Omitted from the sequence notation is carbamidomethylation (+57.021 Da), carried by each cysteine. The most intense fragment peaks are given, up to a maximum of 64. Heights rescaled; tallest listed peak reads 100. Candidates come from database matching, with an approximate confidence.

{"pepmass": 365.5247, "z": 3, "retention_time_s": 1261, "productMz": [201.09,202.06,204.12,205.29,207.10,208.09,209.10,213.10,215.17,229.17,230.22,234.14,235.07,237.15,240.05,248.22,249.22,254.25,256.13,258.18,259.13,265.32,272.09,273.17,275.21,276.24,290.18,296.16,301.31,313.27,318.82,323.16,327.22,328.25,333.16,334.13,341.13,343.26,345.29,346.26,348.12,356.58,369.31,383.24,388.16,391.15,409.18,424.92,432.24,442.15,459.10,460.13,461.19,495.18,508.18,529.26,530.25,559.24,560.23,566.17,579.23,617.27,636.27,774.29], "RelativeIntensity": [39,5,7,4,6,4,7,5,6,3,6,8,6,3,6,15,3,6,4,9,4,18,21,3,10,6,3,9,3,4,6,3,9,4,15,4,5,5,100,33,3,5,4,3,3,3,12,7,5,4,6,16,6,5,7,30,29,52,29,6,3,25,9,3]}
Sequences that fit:
* DLETGAVHPR, probable
PTMs: none; Molecular formula: C46H75N15O16; Calculated mass: 1093.5516 Da; Precursor error: +0.6 ppm; Intensity explained: 16%; Bond coverage: 7 of 9; Protein: Tyrosine--tRNA ligase 2 (tyrS2, P25151); Residues: 293-302; Neutral mass: 1093.552 Da; Residues the ladder does not order: E3-T4, P9-R10
Fragment ions: {"a2": 201.09, "b2": 229.17, "y2": 272.09, "y9^3": 327.22, "y3": 409.18, "b4": 459.10, "y4": 508.18, "y5": 579.23, "y6": 636.27}

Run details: Organism(s): Bacillus subtilis subsp. subtilis NCIB 3610 = ATCC 6051 = DSM 10. The sample: strain: NCIB 3610; material: pellicle biofilm cells; time: 32 h. enzyme=trypsin. Precursor fragmentation: HCD. The fragment scans are low resolution (about ±0.5 m/z).